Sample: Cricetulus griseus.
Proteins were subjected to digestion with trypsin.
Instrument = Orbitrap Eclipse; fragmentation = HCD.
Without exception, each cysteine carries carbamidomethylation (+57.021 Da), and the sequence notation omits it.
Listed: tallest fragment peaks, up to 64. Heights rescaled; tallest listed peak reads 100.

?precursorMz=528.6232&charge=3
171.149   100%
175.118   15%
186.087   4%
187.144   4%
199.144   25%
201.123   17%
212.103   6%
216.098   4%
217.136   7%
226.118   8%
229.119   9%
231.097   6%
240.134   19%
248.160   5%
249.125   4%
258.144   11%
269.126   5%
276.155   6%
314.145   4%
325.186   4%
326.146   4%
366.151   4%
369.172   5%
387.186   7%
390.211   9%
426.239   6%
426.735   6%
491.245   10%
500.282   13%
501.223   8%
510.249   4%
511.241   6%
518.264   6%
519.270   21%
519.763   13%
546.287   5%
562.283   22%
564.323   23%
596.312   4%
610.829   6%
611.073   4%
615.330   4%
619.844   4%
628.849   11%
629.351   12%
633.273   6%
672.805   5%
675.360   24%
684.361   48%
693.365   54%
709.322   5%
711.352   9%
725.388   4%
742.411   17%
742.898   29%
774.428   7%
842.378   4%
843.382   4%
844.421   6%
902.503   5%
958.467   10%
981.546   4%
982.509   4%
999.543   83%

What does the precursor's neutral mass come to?
1582.848 Da. Working: subtract the proton mass 1.00728 from the m/z, then multiply by 3.

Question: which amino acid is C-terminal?
Lysine [K].

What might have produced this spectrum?
VVEEKPQVIASQEK, confident, 99%

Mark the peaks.
171.149 -> a2; 199.144 -> b2; 201.123 -> int(VE-CO); 216.098 -> int(SQ); 226.118 -> int(PQ); 229.119 -> int(VE); 258.144 -> y2-H2O; 276.155 -> y2; 325.186 -> int(PQV); 387.186 -> y3-NH3; 491.245 -> y4; 500.282 -> y9 2+; 562.283 -> y5; 564.323 -> y10 2+; 619.844 -> y11-H2O 2+; 628.849 -> y11 2+; 629.351 -> y11 2+ M+1; 675.360 -> y6; 684.361 -> y12-H2O 2+; 693.365 -> y12 2+; 742.898 -> y13 2+; 774.428 -> y7; 902.503 -> y8; 981.546 -> y9-H2O; 982.509 -> y9-NH3; 999.543 -> y9

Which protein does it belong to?
Apoptotic chromatin condensation inducer in the nucleus (Acin1, A0A9J7F2V6), residues 321 to 334 (other genes whose proteins hold it: 1).